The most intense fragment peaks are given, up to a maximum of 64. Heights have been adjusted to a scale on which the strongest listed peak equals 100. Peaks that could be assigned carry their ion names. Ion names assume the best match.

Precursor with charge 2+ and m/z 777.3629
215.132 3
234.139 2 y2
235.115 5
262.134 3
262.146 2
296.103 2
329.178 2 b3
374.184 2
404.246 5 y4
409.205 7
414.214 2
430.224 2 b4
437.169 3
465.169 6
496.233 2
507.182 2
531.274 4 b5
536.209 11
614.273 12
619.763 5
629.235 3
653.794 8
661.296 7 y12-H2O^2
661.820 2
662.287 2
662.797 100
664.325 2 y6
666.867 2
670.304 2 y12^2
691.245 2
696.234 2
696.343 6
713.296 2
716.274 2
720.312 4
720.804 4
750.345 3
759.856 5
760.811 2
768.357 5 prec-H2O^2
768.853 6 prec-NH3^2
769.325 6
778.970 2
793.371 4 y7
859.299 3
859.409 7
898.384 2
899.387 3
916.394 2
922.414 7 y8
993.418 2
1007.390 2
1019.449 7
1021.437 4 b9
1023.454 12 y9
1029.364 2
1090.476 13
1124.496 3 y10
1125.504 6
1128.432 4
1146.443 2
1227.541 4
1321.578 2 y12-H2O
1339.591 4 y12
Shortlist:
  TLNTTTEEMEAVSK, probability 0.99
Mods: none | Intensity explained: 20% | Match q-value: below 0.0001
Probably co-isolated: DDPHAC(cam)YSTVFDK, charge 2, m/z 777.82; its peaks: 262.13 = y2, 409.21 = y3, 465.17 = b4, 696.23 = b6, 696.34 = y6, 859.30 = b7, 859.41 = y7, 1090.48 = y9, 1146.44 = b10

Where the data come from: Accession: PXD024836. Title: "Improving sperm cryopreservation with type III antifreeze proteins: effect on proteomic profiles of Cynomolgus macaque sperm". Digest: trypsin. Run on timsTOF Pro.